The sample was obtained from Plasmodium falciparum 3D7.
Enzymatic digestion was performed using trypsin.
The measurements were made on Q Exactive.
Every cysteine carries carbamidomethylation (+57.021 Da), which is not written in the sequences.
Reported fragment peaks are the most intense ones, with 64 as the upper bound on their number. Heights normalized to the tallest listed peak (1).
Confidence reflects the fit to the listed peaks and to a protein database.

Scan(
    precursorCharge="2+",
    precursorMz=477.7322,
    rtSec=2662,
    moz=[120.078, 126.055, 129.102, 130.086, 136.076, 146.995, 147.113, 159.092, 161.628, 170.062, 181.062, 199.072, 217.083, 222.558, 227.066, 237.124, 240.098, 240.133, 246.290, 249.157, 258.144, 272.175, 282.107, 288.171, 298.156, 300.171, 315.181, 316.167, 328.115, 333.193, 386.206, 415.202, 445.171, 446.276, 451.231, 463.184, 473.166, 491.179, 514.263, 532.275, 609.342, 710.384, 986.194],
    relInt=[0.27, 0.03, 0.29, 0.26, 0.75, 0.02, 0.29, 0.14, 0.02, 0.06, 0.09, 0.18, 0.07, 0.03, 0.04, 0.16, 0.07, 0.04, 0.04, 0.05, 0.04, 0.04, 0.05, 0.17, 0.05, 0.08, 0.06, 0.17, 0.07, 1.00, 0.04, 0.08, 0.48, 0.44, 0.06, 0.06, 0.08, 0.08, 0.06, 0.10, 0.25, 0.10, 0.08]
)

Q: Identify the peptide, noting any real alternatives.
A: EDTYIWK, probability 98%

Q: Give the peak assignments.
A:
129.102: y1-H2O
130.086: y1-NH3
136.076: Imm-Y
147.113: y1
159.092: Imm-W
217.083: a2
227.066: b2-H2O
272.175: internal-IW-CO
300.171: internal-IW
315.181: y2-H2O
316.167: y2-NH3
328.115: b3-H2O
333.193: y2
446.276: y3
491.179: b4-H2O
609.342: y4
710.384: y5

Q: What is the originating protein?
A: Major facilitator superfamily-related transporter, putative (PF3D7_1129900, Q8II64), residues 117 to 123.

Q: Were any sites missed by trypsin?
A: Missed sites: 0.